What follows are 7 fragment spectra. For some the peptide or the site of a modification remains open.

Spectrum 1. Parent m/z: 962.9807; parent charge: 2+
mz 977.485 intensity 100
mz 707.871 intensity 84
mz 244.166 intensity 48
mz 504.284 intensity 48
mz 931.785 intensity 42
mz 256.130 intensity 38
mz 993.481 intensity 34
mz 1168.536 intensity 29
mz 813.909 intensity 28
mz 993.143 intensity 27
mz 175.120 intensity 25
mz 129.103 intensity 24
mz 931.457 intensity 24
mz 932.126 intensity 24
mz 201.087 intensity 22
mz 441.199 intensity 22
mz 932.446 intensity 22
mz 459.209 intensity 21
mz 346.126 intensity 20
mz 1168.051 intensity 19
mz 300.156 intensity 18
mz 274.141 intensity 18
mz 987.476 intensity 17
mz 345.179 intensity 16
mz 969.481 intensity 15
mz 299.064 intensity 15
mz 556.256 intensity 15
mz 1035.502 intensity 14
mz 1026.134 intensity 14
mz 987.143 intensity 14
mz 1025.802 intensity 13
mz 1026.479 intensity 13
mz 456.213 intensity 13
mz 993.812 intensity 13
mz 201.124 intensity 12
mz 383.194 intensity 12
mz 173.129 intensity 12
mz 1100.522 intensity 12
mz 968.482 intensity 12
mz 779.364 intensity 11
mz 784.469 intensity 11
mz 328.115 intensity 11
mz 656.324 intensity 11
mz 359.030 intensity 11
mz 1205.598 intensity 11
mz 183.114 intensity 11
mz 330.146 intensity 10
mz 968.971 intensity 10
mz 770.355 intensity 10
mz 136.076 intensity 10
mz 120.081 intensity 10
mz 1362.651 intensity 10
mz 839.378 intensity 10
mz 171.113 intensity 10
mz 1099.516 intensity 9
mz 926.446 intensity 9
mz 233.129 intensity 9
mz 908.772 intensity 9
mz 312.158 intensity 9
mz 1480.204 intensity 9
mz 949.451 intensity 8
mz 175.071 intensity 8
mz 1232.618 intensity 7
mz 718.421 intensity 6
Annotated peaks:
* 120.081 = immonium F
* 129.103 = a2
* 175.120 = y1
* 1205.598 = y10
Proposed peptide: GVSFETVNVDLM[Oxidation]KGEQR (prob. 0.60)

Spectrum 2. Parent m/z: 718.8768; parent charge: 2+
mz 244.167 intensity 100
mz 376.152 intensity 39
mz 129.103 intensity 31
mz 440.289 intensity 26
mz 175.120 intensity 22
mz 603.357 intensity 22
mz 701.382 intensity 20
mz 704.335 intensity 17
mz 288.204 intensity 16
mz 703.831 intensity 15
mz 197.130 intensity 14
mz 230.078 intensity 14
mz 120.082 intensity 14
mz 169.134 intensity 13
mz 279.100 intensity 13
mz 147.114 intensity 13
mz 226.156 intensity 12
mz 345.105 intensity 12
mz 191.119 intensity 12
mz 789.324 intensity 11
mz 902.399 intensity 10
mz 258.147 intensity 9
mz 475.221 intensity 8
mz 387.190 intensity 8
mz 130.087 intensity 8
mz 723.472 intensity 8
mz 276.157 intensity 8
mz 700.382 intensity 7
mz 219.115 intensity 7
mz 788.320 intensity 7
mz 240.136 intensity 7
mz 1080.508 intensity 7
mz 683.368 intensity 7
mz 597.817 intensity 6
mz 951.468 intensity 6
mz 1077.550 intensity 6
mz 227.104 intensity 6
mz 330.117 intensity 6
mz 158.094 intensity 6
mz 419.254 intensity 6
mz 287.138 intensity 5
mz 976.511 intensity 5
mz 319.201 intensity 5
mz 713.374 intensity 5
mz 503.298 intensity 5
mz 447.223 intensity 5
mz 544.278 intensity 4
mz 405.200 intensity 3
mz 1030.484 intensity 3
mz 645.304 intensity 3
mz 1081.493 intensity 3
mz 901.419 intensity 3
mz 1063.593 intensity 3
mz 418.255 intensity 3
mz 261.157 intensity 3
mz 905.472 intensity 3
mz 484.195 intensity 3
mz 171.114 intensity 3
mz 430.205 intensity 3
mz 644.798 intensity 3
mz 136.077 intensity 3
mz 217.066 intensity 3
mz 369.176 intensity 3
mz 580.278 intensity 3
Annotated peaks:
* 129.103 = y1-H2O
* 130.087 = y1-NH3
* 147.114 = y1
* 226.156 = y2-H2O
* 244.167 = y2
* 597.817 = y12^2
* 683.368 = y7-H2O
* 701.382 = y7
* 951.468 = b10
* 1080.508 = b11
Proposed peptide: LEHGVAEGSAEIPK (prob. 0.90)
Mods: none
Molecular formula: C62H101N17O22
Calculated monoisotopic mass: 1435.7307 Da
Error: +5.8 ppm

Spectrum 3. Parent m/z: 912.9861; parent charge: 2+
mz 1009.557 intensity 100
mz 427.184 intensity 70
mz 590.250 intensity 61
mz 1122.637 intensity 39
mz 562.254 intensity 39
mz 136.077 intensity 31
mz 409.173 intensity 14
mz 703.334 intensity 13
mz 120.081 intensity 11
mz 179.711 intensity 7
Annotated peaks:
* 136.077 = immonium Y
* 409.173 = b4-H2O
* 427.184 = b4
* 562.254 = a5
* 590.250 = b5
* 703.334 = b6
* 1009.557 = y9
* 1122.637 = y10
Proposed peptide: [Gln->pyro-Glu]-QLSDYIIPAMLEALHK (prob. 0.90)
Mods: cyclisation to pyroglutamate on the N-terminus
Molecular formula: C84H133N19O24S
Calculated monoisotopic mass: 1823.9492 Da
Error: +4.6 ppm

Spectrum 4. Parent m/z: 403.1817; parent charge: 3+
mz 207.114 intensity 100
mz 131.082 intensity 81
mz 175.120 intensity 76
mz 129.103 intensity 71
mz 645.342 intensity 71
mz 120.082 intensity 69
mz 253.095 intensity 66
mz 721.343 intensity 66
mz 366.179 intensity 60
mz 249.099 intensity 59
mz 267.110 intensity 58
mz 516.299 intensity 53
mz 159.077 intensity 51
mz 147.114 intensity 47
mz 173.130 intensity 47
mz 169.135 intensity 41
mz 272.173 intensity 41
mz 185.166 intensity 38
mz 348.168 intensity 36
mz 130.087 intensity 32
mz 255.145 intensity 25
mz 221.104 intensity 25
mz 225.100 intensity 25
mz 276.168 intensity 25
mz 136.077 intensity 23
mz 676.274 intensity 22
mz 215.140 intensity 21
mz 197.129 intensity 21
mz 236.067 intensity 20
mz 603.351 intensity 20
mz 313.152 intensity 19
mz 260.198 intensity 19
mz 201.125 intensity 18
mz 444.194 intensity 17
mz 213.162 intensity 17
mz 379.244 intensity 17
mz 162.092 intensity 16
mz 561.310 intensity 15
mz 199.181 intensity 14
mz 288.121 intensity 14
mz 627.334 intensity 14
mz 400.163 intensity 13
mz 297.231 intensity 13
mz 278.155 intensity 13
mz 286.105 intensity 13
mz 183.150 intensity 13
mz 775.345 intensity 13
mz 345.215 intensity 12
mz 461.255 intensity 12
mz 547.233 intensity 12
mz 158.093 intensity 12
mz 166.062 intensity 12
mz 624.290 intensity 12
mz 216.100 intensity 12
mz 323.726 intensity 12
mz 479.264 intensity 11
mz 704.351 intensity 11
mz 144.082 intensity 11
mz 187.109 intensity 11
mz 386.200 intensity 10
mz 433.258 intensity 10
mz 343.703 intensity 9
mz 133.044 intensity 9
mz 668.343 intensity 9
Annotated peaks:
* 120.082 = immonium F
* 129.103 = y1-H2O
* 130.087 = y1-NH3
* 147.114 = y1
* 207.114 = a2
* 278.155 = y2
* 624.290 = y5
* 721.343 = y6
Proposed peptide: SFDHPTNMMK (prob. 0.90)
Mods: none
Molecular formula: C51H78N14O16S2
Calculated monoisotopic mass: 1206.5162 Da
Error: +5.9 ppm

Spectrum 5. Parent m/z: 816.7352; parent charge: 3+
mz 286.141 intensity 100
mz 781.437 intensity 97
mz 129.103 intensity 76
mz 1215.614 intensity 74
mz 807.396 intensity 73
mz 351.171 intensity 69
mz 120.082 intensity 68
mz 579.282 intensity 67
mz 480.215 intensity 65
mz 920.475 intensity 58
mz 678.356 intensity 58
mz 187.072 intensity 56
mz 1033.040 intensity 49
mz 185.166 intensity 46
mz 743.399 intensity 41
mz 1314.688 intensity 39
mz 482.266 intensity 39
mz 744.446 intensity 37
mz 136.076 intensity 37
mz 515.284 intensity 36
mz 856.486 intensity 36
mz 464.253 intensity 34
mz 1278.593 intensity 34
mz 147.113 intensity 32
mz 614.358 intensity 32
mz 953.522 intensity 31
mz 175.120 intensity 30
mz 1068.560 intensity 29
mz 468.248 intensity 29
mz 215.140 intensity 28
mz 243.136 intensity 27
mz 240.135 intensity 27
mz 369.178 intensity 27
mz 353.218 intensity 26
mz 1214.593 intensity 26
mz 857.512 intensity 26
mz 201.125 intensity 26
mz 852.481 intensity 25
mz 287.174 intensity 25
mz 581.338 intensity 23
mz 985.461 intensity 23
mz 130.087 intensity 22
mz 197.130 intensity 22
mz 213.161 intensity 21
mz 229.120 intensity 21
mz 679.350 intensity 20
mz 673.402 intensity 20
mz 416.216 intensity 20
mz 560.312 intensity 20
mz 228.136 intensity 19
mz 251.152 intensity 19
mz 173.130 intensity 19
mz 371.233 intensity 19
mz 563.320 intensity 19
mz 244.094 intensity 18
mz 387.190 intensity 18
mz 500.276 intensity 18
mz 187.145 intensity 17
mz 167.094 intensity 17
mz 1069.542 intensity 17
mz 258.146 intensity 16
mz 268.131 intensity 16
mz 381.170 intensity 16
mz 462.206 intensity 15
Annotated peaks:
* 129.103 = y1-H2O
* 130.087 = y1-NH3
* 147.113 = y1
* 187.072 = b2
* 244.094 = int(ADG)
* 258.146 = a3
* 268.131 = b3-H2O
* 286.141 = b3
* 287.174 = y3-CH4SO
* 351.171 = y3
* 371.233 = int(GVIT)
* 387.190 = int(TVAD)
* 416.216 = y4-CH4SO
* 462.206 = y4-H2O
* 480.215 = y4
* 482.266 = b5-H2O
* 500.276 = b5
* 515.284 = y5-CH4SO
* 579.282 = y5
* 581.338 = b6-H2O
* 678.356 = y6
* 743.399 = y7-CH4SO
* 807.396 = y7
* 856.486 = y8-CH4SO
* 920.475 = y8
* 1214.593 = y11-CH4SO
* 1278.593 = y11
Proposed peptide: EGVITVADGNTLDNELEVVEGM[Oxidation]K (prob. 0.95)
Mods: oxidation on M22
Molecular formula: C102H170N26O41S
Calculated monoisotopic mass: 2447.1738 Da
Error: +4.1 ppm

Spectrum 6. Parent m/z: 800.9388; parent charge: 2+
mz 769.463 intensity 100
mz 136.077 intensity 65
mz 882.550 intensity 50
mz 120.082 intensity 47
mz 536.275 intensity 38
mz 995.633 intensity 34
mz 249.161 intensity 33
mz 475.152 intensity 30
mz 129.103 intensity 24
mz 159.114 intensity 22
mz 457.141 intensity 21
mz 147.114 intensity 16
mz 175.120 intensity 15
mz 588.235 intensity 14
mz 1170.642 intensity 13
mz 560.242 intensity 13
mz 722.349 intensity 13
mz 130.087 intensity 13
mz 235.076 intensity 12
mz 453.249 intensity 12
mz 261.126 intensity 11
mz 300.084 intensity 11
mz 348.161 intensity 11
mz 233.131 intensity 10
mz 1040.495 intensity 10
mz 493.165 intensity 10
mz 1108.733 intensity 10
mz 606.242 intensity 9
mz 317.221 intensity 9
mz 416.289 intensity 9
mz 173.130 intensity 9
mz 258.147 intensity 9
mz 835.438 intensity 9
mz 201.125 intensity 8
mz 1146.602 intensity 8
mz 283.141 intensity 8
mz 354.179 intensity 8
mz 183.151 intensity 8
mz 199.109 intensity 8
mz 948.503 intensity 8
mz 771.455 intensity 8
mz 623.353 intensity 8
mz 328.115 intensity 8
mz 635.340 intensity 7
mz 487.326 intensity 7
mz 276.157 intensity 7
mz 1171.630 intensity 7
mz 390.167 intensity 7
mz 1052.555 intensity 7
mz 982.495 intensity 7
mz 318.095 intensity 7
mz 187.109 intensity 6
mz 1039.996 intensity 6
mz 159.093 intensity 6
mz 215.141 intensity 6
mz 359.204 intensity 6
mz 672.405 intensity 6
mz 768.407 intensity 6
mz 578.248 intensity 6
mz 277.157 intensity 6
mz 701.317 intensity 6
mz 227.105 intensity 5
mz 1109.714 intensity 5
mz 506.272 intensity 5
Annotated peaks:
* 129.103 = y1-H2O
* 130.087 = y1-NH3
* 147.114 = y1
* 283.141 = int(PGQ)
* 317.221 = y3
* 328.115 = b3-H2O
* 348.161 = int(SM[Oxidation]I)
* 354.179 = int(PGQA)
* 416.289 = y4
* 453.249 = int(PGQAV)
* 475.152 = b4-H2O
* 487.326 = y5
* 493.165 = b4
* 588.235 = b5-H2O
* 606.242 = b5
* 672.405 = y7
* 701.317 = b6-H2O
* 769.463 = y8
* 882.550 = y9
* 995.633 = y10
* 1108.733 = y11
Proposed peptide: EESM[Oxidation]IILPGQAVGLK (prob. 0.99)
Mods: oxidation on M4
Molecular formula: C70H121N17O23S
Calculated monoisotopic mass: 1599.8542 Da
Error: +5.5 ppm

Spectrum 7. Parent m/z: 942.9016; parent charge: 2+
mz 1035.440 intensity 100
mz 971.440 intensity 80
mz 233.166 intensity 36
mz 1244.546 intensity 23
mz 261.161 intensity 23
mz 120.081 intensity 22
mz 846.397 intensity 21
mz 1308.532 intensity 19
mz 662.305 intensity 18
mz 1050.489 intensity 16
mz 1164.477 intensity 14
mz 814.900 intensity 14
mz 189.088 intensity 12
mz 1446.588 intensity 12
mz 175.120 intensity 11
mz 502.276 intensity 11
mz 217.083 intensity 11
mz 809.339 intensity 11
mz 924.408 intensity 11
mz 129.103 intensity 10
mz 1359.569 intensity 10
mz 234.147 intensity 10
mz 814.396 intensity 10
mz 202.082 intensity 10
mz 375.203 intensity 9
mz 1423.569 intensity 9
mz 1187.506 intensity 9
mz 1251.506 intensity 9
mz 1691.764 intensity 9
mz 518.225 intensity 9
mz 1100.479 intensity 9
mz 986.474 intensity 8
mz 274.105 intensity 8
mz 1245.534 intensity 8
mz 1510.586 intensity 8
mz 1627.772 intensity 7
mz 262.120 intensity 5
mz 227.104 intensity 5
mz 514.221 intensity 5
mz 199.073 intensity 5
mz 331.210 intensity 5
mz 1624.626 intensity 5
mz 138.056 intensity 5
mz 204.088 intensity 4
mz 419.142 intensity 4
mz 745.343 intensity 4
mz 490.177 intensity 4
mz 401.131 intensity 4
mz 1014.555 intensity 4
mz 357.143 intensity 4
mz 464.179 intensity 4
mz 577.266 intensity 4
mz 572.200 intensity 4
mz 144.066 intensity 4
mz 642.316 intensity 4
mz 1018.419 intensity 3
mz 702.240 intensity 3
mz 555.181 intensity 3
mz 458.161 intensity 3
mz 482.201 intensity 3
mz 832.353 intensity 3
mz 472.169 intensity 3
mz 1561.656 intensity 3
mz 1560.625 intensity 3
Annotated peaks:
* 120.081 = immonium F
* 175.120 = y1
* 189.088 = int(SE-CO)
* 199.073 = int(SE-H2O)
* 202.082 = int(NS)
* 217.083 = int(SE)
* 227.104 = int(EP)
* 233.166 = a2
* 261.161 = b2
* 262.120 = int(FN)
* 274.105 = int(GSE)
* 331.210 = y3
* 375.203 = b3
* 464.179 = int(FNSD)
* 502.276 = y5
* 518.225 = y9^2
* 577.266 = b5
* 662.305 = y6
* 745.343 = y7-CH4SO
* 809.339 = y7
* 832.353 = b8-H2O
* 971.440 = y9-CH4SO
* 1018.419 = y9-NH3
* 1035.440 = y9
* 1100.479 = y10-CH4SO
* 1164.477 = y10
* 1187.506 = y11-CH4SO
* 1251.506 = y11
* 1308.532 = y12
* 1359.569 = y13-CH4SO
* 1423.569 = y13
* 1446.588 = y14-CH4SO
* 1510.586 = y14
* 1624.626 = y15
Proposed peptide: IFNSDGSEPEM[Oxidation]C[Carbamidomethyl]GNGVR (prob. 0.99)
Mods: oxidation on M11 and carbamidomethylation on C12
Molecular formula: C75H117N23O30S2
Calculated monoisotopic mass: 1883.7778 Da
Error: +5.7 ppm

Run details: Species sampled: Arabidopsis thaliana. Proteolysis: trypsin. Acquisition instrument: Q Exactive.